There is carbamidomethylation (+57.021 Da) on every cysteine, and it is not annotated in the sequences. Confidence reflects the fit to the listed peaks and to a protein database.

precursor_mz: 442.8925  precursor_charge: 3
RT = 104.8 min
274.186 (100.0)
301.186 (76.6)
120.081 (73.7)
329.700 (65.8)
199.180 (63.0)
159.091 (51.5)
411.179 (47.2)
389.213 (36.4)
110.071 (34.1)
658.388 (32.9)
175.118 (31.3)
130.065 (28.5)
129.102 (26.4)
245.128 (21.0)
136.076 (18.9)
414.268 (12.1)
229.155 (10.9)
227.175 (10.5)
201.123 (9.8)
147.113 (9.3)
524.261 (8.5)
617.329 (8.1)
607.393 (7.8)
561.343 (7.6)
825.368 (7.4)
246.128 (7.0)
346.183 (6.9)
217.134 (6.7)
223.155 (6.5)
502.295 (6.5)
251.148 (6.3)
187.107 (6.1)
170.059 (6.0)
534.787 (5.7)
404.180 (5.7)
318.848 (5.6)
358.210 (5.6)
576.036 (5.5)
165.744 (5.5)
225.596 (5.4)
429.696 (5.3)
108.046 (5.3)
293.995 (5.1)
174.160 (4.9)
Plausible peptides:
  CLHIWDLDVR (secure)
Modified residues: only the fixed ones; Precursor mass error: +0.5 ppm; Intensity explained: 38%; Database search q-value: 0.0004; Protein: Protein O-linked-mannose beta-1,2-N-acetylglucosaminyltransferase 1 (POMGNT1, Q8WZA1); Protein positions: 596-605; Organism: Homo sapiens; Measured neutral mass: 1325.656 Da
Peak assignments: 110.071 is immonium H | 159.091 is immonium W | 175.118 is y1 | 246.128 is a2 | 274.186 is y2 | 389.213 is y3 | 404.180 is b6-18^2 | 411.179 is b3 | 502.295 is y4 | 524.261 is b4 | 617.329 is y5 | 825.368 is b6

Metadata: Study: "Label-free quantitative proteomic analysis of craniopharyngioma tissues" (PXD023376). The sample analysed here came from Homo sapiens. The digest was prepared with trypsin. The spectra come from Q Exactive Plus, and fragmentation was by HCD.